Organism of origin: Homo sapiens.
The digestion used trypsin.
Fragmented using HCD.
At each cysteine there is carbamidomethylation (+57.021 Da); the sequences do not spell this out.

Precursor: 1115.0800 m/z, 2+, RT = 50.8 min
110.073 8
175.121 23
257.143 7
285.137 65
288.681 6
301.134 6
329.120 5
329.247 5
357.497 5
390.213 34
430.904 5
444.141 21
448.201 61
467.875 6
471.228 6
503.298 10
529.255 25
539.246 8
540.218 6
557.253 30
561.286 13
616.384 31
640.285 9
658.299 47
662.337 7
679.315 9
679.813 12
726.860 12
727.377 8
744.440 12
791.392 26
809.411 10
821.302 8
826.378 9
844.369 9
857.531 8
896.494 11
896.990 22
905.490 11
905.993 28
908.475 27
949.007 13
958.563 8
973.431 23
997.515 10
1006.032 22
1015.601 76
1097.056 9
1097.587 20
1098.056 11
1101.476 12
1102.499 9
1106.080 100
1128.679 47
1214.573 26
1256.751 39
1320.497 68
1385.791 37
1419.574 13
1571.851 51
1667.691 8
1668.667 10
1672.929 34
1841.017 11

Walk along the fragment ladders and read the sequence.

The precursor is at m/z 1115.0800, its charge is 2+, and its neutral mass is 2228.145 Da.

Stepping through the y ions from the C-terminus, beginning from water plus a proton (19.018):
y1 175.121: +156.103 = R
y3 390.213: +215.092 = possibly N + T, or Q + S (order not shown)
y4 503.298: +113.085 = L/I
y5 616.384: +113.086 = L/I
y6 744.440: +128.056 = Q
y7 857.531: +113.091 = L/I
y8 958.563: +101.032 = T
y9 1015.601: +57.038 = G
y10 1128.679: +113.078 = L/I
y11 1256.751: +128.072 = Q
y12 1385.791: +129.040 = E
y13 1571.851: +186.060 = W
How far from the last y ion to MH+? 657.30 = an unread stretch

Stepping through the b ions from the N-terminus, beginning from a proton (1.007):
b 557.253: +556.246 = an unread stretch
b 658.299: +101.046 = T
b 844.369: +186.070 = W
b 973.431: +129.062 = E
b 1101.476: +128.045 = Q
b 1214.573: +113.097 = L/I

Putting the steps together: [gap 556.246]TWEQLGTLQLL[gap 215.092]R. This is not a full sequence. Leu and Ile weigh the same, so both are written L.

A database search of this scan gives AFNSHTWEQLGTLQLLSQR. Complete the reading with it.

556.246: AFNSH, 556.239 by calculation
215.092: SQ, 215.091 by calculation
Total: 2228.134 Da calculated, 2228.145 Da from the precursor.

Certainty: near certain, 99%
Fragment annotation: immonium H = 110.073, y1+ = 175.121, y3+ = 390.213, y4+ = 503.298, a5+ = 529.255, b5-H2O+ = 539.246, b5-NH3+ = 540.218, b5+ = 557.253, y5+ = 616.384, b6-H2O+ = 640.285, b6+ = 658.299, y6+ = 744.440, b7-H2O+ = 826.378, b7+ = 844.369, y7+ = 857.531, y15-H2O++ = 896.494, y15-NH3++ = 896.990, y15++ = 905.490, y16++ = 949.007, y8+ = 958.563, b8+ = 973.431, y17-NH3++ = 997.515, y17++ = 1006.032, y9+ = 1015.601, b9+ = 1101.476, prec-H2O++ = 1106.080, y10+ = 1128.679, b10+ = 1214.573, y11+ = 1256.751, y12+ = 1385.791, y13+ = 1571.851, y14+ = 1672.929